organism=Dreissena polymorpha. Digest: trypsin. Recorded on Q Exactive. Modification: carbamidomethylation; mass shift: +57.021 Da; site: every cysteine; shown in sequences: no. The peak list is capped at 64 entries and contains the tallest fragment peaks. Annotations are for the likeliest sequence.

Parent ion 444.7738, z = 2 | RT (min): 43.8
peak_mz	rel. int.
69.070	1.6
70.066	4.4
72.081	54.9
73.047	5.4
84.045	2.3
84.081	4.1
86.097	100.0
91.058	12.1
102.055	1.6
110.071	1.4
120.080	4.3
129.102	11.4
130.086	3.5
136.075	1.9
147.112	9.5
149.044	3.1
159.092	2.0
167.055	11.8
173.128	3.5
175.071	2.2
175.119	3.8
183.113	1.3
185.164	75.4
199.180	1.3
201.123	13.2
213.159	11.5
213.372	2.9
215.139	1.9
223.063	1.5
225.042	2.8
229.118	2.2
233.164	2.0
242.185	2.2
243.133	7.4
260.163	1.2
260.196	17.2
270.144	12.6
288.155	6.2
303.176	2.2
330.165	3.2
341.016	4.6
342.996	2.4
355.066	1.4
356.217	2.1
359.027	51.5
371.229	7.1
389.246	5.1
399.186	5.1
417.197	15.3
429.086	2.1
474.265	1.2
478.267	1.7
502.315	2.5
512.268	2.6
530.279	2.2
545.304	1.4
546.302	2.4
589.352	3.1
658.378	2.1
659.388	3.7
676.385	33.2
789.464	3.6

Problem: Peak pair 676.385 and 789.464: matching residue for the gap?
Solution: The separation is 113.079, consistent with leucine or isoleucine (L/I) at residue mass 113.084.

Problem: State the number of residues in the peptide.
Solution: 8 amino acid residues.

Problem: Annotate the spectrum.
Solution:
y1 +K 147.112
y2 +L 260.196
y5 +SIE 589.352
y6 +S 676.385
y7 +I 789.464
b2 +VI 213.159
y1-H2O 129.102
y1-NH3 130.086
y2-H2O 242.185
y3-H2O 371.229
y6-H2O 658.378
a2 185.164
internal IS-CO 173.128
internal SS 175.071
internal IS-H2O 183.113
internal IS 201.123
internal IE-CO 215.139
internal IE 243.133
internal ISS-H2O 270.144
internal ISS 288.155
internal SIE 330.165
internal IEL 356.217
internal SSIE 417.197
imm(V) 72.081
imm(E-H2O) 84.045
imm(K-NH3) 84.081
imm(L/I) 86.097
imm(E) 102.055

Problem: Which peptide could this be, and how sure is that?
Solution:
#1 VISSIELK, confident

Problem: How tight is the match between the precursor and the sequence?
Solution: Calculated m/z 444.7737 implies an error of +0.3 ppm.

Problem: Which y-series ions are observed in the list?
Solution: y1, y2, y5, y6 and y7.

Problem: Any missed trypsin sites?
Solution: The peptide contains none.